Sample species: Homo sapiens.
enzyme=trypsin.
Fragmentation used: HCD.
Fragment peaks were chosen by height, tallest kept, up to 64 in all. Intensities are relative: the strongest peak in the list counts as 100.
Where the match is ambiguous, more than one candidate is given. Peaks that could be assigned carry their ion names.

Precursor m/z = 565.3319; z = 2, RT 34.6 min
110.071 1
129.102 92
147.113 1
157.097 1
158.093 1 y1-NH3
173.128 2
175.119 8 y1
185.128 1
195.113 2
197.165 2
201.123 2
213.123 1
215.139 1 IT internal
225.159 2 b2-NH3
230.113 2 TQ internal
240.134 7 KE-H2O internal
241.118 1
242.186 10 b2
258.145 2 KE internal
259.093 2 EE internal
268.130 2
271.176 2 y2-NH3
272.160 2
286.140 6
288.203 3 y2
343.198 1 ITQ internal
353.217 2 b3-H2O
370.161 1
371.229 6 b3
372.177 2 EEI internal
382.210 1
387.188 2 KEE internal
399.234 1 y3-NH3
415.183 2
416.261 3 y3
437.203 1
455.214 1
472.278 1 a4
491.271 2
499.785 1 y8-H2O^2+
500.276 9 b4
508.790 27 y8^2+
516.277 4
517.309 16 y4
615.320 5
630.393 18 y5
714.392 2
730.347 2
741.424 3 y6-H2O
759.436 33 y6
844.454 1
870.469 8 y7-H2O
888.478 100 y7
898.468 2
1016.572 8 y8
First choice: IKEEITQLR
Confidence: very strong, 99%
PTMs: none; Precursor mass error: -0.9 ppm; Bonds covered: 8 of 8; Protein match: Serine/threonine-protein kinase 31 (STK31, Q9BXU1); Protein positions: 667-675; Species: Homo sapiens; Neutral mass: 1128.649 Da; Order not shown by the fragments: none